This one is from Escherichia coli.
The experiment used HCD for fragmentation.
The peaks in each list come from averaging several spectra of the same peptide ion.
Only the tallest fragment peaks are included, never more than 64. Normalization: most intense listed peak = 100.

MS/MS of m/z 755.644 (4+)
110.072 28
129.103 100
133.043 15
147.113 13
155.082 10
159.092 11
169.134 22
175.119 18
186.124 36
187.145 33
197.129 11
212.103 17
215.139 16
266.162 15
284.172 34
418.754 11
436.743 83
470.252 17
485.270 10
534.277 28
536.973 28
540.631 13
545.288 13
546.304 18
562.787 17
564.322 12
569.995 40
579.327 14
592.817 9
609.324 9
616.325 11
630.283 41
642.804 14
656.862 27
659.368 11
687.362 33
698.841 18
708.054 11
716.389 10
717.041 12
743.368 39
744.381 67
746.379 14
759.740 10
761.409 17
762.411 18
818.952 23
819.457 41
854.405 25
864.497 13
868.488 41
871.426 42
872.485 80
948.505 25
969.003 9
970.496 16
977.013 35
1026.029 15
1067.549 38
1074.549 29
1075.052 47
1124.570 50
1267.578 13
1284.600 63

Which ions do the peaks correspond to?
{"y(1)-H2O": 129.103, "b(8) 2+": 436.743, "b(8)": 872.485, "b(7)": 744.381, "y(10)": 1284.600, "y(9)": 1124.570, "y(18) 2+ 13C": 1075.052, "y(6)": 871.426, "y(4)": 630.283, "b(15) 2+ 13C": 819.457, "b(16) 2+": 868.488, "y(5)": 743.368, "y(8)": 1067.549, "int GK": 186.124, "b(18) 2+": 977.013, "y(2)": 284.172, "b(6)": 687.362, "y(18) 2+": 1074.549, "y(8) 2+": 534.277, "imm H": 110.072, "b(12) 2+": 656.862, "b(17) 2+": 948.505, "b(15) 2+": 818.952, "int PV-CO": 169.134, "b(15) 3+": 546.304, "b(14) 2+": 762.411, "y(9) 2+": 562.787, "y(3)": 470.252, "int PN": 212.103, "y(7)": 970.496, "y(17) 2+": 1026.029, "y(2)-H2O": 266.162, "imm C(cam)": 133.043, "b(16) 3+": 579.327, "y(10) 2+": 642.804, "y(1)": 147.113, "b(4)": 545.288, "y(10)-NH3": 1267.578, "b(5)": 616.325, "imm W": 159.092, "int PV": 197.129, "a(6)": 659.368, "b(9) 2+": 485.270, "int GP": 155.082, "b(21) 3+": 759.740, "a(7)": 716.389, "b(11) 2+": 592.817}

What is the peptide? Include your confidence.
KRMEAAGKPTNKPNLVC[Carbamidomethyl]GPVQIC[Carbamidomethyl]WHK [0.99]

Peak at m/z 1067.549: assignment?
m/z 1067.549 is labelled y(8), which refers to the last 8 residues (PVQICWHK), charge 1+.

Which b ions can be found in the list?
b4, b5, b6, b7, b8, b9, b11, b12, b14, b15, b16, b17, b18 and b21.

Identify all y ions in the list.
y1, y2, y3, y4, y5, y6, y7, y8, y9, y10, y17 and y18.